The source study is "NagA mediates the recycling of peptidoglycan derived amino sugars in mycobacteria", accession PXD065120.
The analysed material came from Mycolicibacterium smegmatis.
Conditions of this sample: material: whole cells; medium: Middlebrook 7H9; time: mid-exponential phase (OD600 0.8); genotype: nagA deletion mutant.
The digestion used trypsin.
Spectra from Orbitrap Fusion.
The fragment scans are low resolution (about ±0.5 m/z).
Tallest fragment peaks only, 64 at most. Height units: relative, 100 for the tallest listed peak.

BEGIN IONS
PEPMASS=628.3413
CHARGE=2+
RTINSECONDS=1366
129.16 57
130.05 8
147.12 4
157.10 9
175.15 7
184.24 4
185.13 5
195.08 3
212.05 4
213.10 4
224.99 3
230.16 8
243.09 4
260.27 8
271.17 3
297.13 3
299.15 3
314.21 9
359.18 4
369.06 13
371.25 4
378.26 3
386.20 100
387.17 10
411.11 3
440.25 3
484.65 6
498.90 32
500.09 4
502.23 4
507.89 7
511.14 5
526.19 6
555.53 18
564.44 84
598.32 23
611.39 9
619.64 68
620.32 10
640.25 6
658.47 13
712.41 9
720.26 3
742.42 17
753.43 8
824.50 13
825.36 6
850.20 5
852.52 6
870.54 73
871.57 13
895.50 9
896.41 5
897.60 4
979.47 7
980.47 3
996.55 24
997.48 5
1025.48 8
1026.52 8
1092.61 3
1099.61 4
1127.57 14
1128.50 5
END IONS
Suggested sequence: RNDPDRLEIK
Confidence: near certain, 99%
Modifications: none | Formula: C52H90N18O18 | Mass error: -0.0 ppm | Share of listed intensity explained: 58% | Cleavages seen: 7 of 9 | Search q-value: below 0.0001 | Taxon: Mycolicibacterium smegmatis | Neutral mass: 1254.668 Da | Stretches of unproven order: P4-D5, L7-E8
Explained peaks:
b3 386.20
y7 870.54
precursor-H2O(2+) 619.64
a1 or y1-H2O 129.16
b8(2+) 498.90
b8 996.55
b5 598.32
b9(2+) 555.53
y7 13C 871.57
y5 658.47
b3 13C 387.17
y2 260.27
b8-NH3 979.47
y7-H2O 852.52
b8 13C 997.48
y1 147.12
y9 1099.61
y4 502.23
y3-H2O 371.25
b2 271.17
b8-NH3 13C 980.47
b9-NH3 1092.61